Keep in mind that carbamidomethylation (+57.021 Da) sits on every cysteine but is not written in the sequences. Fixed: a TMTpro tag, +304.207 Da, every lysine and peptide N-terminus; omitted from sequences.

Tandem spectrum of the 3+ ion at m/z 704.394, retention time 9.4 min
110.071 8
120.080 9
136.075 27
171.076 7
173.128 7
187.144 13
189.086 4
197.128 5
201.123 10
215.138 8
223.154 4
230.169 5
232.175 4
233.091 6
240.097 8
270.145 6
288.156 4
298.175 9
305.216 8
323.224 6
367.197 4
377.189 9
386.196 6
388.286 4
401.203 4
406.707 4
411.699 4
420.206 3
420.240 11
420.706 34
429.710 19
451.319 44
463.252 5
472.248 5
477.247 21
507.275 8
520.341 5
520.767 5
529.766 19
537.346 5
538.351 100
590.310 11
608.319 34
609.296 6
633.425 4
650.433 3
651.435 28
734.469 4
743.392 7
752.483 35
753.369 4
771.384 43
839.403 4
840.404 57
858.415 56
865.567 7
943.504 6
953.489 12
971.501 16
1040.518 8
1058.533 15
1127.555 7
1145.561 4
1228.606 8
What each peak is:
- immonium Y, 136.075
- int(ST-H2O), 171.076
- int(SL-CO), 173.128
- int(TL-CO), 187.144
- int(ST), 189.086
- int(TL-H2O), 197.128
- int(SL), 201.123
- int(TL), 215.138
- int(SLS-H2O), 270.145
- int(SLS), 288.156
- tag ion, 305.216
- b1, 420.240
- y1, 451.319
- b2, 507.275
- y2-H2O, 520.341
- y2, 538.351
- b3-H2O, 590.310
- b3, 608.319
- y3-H2O, 633.425
- y3, 651.435
- y4-H2O, 734.469
- a4, 743.392
- y4, 752.483
- b4-H2O, 753.369
- b4, 771.384
- b5-H2O, 840.404
- b5, 858.415
- y5, 865.567
- a6, 943.504
- b6-H2O, 953.489
- b6, 971.501
- b7-H2O, 1040.518
- b7, 1058.533
- b8-H2O, 1127.555
- b8, 1145.561
- b9-H2O, 1228.606
Suggested sequence: DSTYSLSSTLTLSK - 99%
Formula: C80[13C]14H157N17[15N]4O32
Explained intensity: 74%
Bond coverage: 13 of 13
Residues whose order the peaks leave open: none

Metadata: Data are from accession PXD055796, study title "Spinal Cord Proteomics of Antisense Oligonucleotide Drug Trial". Taxonomy: Homo sapiens. Recorded for this sample: run type: fraction series; material: spinal cord tissue; extract: high-pH reversed-phase peptide fraction; fraction: 06. The proteins were cleaved with trypsin. Data were collected with HCD fragmentation on Orbitrap Astral.